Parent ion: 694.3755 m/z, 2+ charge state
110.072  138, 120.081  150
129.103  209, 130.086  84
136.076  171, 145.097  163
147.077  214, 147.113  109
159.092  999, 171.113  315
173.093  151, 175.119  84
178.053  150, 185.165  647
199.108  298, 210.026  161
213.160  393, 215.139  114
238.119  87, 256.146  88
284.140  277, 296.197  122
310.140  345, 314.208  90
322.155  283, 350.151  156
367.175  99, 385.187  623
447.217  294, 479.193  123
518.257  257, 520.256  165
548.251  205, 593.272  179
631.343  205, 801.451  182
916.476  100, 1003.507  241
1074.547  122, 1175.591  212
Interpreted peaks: 147.113 y1, 447.217 y4, 518.257 y5, 631.343 y6, 801.451 y8, 916.476 y9, 1003.507 y10, 1074.547 y11, 1175.591 y12, 213.160 b2, 314.208 b3, 129.103 y1-H2O, 130.086 y1-NH3, 296.197 b3-H2O, 185.165 a2
Best match: VLTASDGLLAGNEK (99%)
Chemical formula: C59H102N16O22
Monoisotopic mass: 1386.7355 Da
Error: +0.7 ppm
Bond coverage: 9 of 13
Organism: Homo sapiens
Residues the ladder does not order: V1-L2, G7-L8, G11-E13

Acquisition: Taxon: Homo sapiens. Conditions of this sample: material: colon tissue; method: LC-MS/MS, Q Exactive HF. Fragmentation was carried out by HCD.